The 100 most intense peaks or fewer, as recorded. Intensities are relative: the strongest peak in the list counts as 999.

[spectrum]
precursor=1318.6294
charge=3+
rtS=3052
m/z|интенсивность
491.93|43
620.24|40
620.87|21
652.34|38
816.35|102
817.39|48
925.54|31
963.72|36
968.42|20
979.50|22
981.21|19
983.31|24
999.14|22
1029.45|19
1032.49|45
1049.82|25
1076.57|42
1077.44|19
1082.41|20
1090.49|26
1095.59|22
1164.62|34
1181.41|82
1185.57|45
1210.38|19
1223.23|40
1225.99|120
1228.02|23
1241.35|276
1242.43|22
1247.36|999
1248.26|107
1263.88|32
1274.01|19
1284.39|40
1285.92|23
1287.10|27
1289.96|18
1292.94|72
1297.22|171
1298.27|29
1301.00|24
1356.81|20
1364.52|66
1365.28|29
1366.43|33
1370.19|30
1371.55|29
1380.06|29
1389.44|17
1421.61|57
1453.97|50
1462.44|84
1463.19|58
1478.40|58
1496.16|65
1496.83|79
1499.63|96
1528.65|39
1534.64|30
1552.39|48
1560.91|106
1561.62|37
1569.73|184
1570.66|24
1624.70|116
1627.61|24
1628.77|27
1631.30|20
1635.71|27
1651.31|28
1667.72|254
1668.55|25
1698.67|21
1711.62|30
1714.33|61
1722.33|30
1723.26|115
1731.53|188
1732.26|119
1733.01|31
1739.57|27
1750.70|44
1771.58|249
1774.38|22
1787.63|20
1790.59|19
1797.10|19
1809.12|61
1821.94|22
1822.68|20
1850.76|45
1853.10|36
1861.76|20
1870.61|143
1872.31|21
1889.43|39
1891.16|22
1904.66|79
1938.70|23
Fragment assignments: 620.24 -> y6 | 816.35 -> y8 | 817.39 -> y8 isotope | 1076.57 -> y10 | 1077.44 -> y10 isotope | 1090.49 -> b21 2+ | 1095.59 -> b10-NH3 | 1181.41 -> y32 3+ | 1228.02 -> b23 2+ | 1241.35 -> y34-H2O 3+ | 1247.36 -> y34 3+ | 1421.61 -> y26 2+ | 1478.40 -> y27 2+ | 1496.16 -> b27 2+ | 1499.63 -> y13 | 1560.91 -> b28-H2O 2+ | 1569.73 -> b28 2+ | 1635.71 -> b16 | 1667.72 -> b30 2+ | 1731.53 -> b32 2+ | 1750.70 -> b17 | 1771.58 -> y32 2+ or b33-H2O 2+ | 1870.61 -> y34 2+
Best match: TLPTPMMNIINGGSHADNSIDFQEFM[Oxidation]IM[Oxidation]PVGAPTFK
P(correct): 99%
Theoretical neutral mass: 3952.8508 Da; Mass error: +3.9 ppm; Explained intensity: 51%; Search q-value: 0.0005; Species: Trichococcus patagoniensis; Precursor neutral mass: 3952.866 Da

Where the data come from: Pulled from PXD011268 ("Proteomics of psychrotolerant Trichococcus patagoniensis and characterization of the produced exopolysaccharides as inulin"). The sample analysed here came from Trichococcus patagoniensis. Digestion was done with trypsin. The peptide ions were fragmented by CID; the mass spectrometer was LTQ Orbitrap. MS2 resolution: low (0.5 m/z tolerance).